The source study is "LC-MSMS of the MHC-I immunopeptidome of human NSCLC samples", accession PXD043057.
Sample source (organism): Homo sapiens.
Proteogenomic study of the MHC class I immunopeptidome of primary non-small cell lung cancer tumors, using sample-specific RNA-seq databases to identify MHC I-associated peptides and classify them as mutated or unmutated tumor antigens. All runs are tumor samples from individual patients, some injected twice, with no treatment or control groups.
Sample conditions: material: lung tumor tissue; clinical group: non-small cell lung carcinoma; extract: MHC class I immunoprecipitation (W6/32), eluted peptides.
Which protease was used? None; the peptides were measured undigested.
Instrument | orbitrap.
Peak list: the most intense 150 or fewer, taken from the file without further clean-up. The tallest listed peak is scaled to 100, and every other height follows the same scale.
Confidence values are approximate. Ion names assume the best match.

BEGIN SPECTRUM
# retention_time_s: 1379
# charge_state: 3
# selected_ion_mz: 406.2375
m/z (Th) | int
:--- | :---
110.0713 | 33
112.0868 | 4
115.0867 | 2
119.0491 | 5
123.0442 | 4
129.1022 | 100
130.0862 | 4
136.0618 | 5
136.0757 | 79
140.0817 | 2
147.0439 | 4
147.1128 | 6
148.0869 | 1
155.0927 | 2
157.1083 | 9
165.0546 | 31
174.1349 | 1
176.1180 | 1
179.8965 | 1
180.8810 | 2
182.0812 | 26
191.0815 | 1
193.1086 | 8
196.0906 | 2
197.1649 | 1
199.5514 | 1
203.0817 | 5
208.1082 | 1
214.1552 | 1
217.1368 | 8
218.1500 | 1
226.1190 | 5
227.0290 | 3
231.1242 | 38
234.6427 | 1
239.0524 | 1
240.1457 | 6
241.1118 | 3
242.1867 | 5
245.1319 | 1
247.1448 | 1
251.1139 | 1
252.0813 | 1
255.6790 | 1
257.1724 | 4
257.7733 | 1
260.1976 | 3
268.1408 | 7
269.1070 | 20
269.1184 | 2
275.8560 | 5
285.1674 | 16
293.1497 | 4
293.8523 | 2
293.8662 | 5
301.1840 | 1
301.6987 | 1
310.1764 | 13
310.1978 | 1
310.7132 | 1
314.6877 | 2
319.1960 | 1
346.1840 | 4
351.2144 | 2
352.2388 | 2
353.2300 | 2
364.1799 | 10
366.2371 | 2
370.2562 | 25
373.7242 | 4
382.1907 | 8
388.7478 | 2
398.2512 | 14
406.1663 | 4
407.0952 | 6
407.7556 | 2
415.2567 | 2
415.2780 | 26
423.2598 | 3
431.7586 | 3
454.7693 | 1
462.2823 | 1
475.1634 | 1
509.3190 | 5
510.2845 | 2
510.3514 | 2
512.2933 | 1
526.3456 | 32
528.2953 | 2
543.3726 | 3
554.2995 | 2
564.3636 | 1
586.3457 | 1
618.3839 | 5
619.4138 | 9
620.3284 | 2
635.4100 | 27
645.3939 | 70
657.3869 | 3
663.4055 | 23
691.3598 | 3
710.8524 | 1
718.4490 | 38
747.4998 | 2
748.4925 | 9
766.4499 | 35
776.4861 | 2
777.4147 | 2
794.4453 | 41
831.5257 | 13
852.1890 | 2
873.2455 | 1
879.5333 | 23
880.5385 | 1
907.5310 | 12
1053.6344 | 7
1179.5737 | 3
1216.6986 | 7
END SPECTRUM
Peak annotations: y1 +Y 182.0812, y2 +K 310.1764, y3 +I 423.2598, y4 +M 554.2995, y5 +H 691.3598, y5 2+ 346.1840, b2 +RQ 285.1674, b3 +I 398.2512, b4 +K 526.3456, b5 +H 663.4055, b6 +M 794.4453, b7 +I 907.5310, y2-NH3 293.1497, b2-NH3 268.1408, b4-NH3 509.3190, b5-H2O 645.3939, b6-NH3 777.4147, a2 257.1724, a3 370.2562, a5 635.4100, a6 766.4499, a7 879.5333, precursor 1216.6986, MI-CO internal 217.1368, HM-CO internal 241.1118, IK internal 242.1867, MI internal 245.1319, HM internal 269.1070, HMI internal 382.1907, IKHM internal 510.2845, Imm-H 110.0713, Imm-R-NH3 112.0868, Imm-Y 136.0757, a7 iso1 880.5385
Assignment: RQIKHMIKY (secure, 99%)
Mods: none | Elemental formula: C55H93N17O12S | Mass error: -0.3 ppm | Backbone bonds with an ion: 7 of 8 | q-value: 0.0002 | Species: Homo sapiens | Precursor neutral mass: 1215.691 Da